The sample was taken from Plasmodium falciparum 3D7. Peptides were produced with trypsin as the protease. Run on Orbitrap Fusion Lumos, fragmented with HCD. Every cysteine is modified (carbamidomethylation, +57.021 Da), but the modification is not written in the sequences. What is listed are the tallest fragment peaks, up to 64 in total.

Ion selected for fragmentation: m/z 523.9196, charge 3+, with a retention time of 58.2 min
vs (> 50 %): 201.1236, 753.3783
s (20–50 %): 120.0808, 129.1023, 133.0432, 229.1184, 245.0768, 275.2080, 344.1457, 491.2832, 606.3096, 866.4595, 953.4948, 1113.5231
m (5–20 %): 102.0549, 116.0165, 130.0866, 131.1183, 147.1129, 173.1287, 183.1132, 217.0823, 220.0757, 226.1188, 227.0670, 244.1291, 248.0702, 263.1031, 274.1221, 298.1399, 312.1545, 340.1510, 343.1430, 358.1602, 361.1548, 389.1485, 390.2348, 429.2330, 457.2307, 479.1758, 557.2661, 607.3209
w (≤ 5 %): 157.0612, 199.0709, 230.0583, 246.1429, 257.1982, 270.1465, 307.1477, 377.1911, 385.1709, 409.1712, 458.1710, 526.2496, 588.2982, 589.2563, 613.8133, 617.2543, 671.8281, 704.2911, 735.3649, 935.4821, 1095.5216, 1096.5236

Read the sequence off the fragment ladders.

In neutral form, the 3+ precursor at m/z 523.9196 has a mass of 1568.737 Da.

For the y series, read from the C-terminus and start from water plus a proton (19.018):
y1 147.1129: +128.0951 = K
y2 275.2080: +128.0951 = K
y3 390.2348: +115.0268 = D
y4 491.2832: +101.0484 = T
y5 606.3096: +115.0264 = D
y6 753.3783: +147.0687 = F
y7 866.4595: +113.0812 = L/I
y8 953.4948: +87.0353 = S
y9 1113.5231: +160.0283 = C(+57.02)
Final y -> MH+: 456.22 = an unresolved gap

b ladder from the N-terminus, baseline proton = 1.007:
b2 229.1184: +228.1111 = perhaps D + L/I, or E + V, or M + P (order unknown)
b3 344.1457: +115.0273 = D
b4 457.2307: +113.0850 = L/I
b5 617.2543: +160.0236 = C(+57.02)
b6 704.2911: +87.0368 = S

Partial sequence: <228.1111>DLCSLFDTDKK. L stands for leucine or isoleucine, which have the same mass.

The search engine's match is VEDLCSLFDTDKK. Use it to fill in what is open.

- VE: calculated 228.111, observed 228.1111
The peptide's calculated mass is 1568.739 Da.

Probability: 99%
Annotation:
- y(1), 147.1129
- y(2), 275.2080
- y(3), 390.2348
- y(4), 491.2832
- y(4)++, 246.1429
- y(5), 606.3096
- y(6), 753.3783
- y(6)++, 377.1911
- y(7), 866.4595
- y(8), 953.4948
- y(9), 1113.5231
- y(9)++, 557.2661
- y(10)++, 613.8133
- b(2), 229.1184
- b(3), 344.1457
- b(4), 457.2307
- b(5), 617.2543
- b(6), 704.2911
- y(1)-H2O, 129.1023
- y(1)-NH3, 130.0866
- y(2)-H2O, 257.1982
- y(5)-H2O, 588.2982
- y(6)-H2O, 735.3649
- y(8)-H2O, 935.4821
- y(9)-H2O, 1095.5216
- a(2), 201.1236
- a(4), 429.2330
- internal DT-H2O, 199.0709
- internal DT, 217.0823
- internal CS-CO, 220.0757
- internal ED-H2O, 227.0670
- internal CS-H2O, 230.0583
- internal DK, 244.1291
- internal ED, 245.0768
- internal CS, 248.0702
- internal FD, 263.1031
- internal LC, 274.1221
- internal EDL-H2O, 340.1510
- internal LCS-H2O, 343.1430
- internal EDL, 358.1602
- internal LCS, 361.1548
- internal DLC, 389.1485
- internal FDTD, 479.1758
- immonium E, 102.0549
- immonium F, 120.0808
- immonium C(cam), 133.0432
- y(9)-H2O M+1, 1096.5236